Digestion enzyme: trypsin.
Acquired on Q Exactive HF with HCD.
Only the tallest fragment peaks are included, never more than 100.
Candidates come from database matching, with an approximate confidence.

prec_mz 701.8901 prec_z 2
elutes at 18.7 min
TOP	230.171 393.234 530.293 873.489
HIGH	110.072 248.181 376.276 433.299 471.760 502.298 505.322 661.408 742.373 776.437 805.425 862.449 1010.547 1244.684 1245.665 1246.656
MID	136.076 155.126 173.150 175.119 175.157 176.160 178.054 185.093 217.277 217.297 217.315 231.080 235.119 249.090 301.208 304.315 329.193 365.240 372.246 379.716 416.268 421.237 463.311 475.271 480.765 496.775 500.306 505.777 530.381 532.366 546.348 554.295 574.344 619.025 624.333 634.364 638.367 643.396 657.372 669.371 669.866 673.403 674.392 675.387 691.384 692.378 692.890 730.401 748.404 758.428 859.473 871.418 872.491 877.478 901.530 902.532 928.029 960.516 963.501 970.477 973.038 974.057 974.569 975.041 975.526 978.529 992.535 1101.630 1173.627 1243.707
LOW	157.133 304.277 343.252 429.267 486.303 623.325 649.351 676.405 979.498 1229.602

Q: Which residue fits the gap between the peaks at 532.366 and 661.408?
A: The observed gap, 129.042, agrees with the residue mass of glutamate (E), 129.043.

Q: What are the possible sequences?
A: (tmt)-YHPDEVGK(tmt) (99%)

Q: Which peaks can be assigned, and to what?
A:
imm. H: 110.072
imm. Y: 136.076
whole tag: 230.171
int HP: 235.119
a1: 365.240
y1: 376.276
y5-18^2: 379.716
b1: 393.234
y2-17: 416.268
y2: 433.299
y7-18^2: 496.775
a2: 502.298
y7^2: 505.777
b2: 530.293
y3: 532.366
y4-18: 643.396
y4: 661.408
p-18^2: 692.890
b4: 742.373
y5-18: 758.428
y5: 776.437
b5: 871.418
y6: 873.489
b6: 970.477
y7-18: 992.535
y7: 1010.547

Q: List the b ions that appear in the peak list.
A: b1, b2, b4, b5 and b6.